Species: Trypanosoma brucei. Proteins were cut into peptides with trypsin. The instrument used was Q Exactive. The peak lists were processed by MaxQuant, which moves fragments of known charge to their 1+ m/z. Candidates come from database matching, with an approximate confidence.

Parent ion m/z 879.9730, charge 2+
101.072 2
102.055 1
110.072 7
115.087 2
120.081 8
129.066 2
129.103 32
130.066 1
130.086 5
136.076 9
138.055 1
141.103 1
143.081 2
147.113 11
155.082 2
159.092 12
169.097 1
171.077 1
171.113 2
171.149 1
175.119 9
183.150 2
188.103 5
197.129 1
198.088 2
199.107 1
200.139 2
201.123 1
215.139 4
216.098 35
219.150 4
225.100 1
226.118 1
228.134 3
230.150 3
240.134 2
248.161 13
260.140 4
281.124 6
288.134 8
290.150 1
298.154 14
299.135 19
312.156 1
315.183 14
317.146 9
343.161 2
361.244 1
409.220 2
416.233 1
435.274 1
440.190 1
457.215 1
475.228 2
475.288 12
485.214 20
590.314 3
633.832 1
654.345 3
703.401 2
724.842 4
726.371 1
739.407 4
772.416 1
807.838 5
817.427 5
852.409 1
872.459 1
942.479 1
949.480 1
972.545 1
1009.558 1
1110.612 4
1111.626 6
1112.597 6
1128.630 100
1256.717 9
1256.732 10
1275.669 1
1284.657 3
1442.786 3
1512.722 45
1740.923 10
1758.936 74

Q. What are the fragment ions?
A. y1 +K (147.113) | y2 +T (248.161) | y3 +L (361.244) | y4 +N (475.288) | y5 +D (590.314) | y6 +L (703.401) | y7(2+) +N (409.220) | y10 +PTI (1128.630) | y11 +K (1256.717) | y12 +W (1442.786) | y13(2+) +T (772.416) | b2 +NT (216.098) | b3 +T (317.146) | b11 (1284.657) | y1-H2O (129.103) | y1-NH3 (130.086) | y2-H2O (230.150) | y10-H2O (1110.612) | b2-H2O (198.088) | b3-H2O (299.135) | b4-H2O (485.214) | b11-H2O(2+) (633.832) | a2 (188.103) | prec (1758.936) | PT-CO internal (171.113) | TI-H2O internal (197.129) | PT internal (199.107) | IN-CO internal (200.139) | TI internal (215.139) | IN internal (228.134) | TW-CO internal (260.140) | TW internal (288.134) | WK internal (315.183) | NLD internal (343.161) | TWK internal (416.233) | PTINLD internal (654.345) | immonium W (159.092)

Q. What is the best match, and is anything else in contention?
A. NTTWKPTINLDNLTK
Estimated confidence: 99%

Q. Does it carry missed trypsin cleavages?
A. The peptide contains none.